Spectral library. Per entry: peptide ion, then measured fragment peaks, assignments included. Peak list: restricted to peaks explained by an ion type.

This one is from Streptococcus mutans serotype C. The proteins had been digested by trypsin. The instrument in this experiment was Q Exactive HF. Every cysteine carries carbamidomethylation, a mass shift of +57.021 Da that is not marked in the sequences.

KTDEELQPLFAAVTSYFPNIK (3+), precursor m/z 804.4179
183.15 264 internal-PL-CO
211.14 182 internal-PL
212.10 292 internal-PN
242.15 104 internal-LQ
260.20 89 y2
290.15 41 internal-FAA
325.19 168 internal-PNI
352.15 41 internal-TSY
358.21 120 internal-PLF
359.17 35 internal-FPN
374.12 40 internal-DEE
422.71 43 b7^2+
454.27 120 y4-NH3
471.23 89 b8^2+
471.29 999 y4
500.29 53 internal-PLFAA
527.78 94 b9^2+
601.32 44 b10^2+
603.26 113 b5
618.36 302 y5
636.83 45 b11^2+
716.34 133 b6
781.42 200 y6
826.39 59 b7-H2O
827.38 105 b7-NH3
844.40 714 b7
868.45 307 y7
969.50 597 y8
1054.54 368 b9
1068.57 160 y9
1139.61 130 y10
1201.60 149 b10
1210.64 116 y11
1272.63 94 b11
1343.69 161 b12
1357.72 98 y12
Est. probability: 99%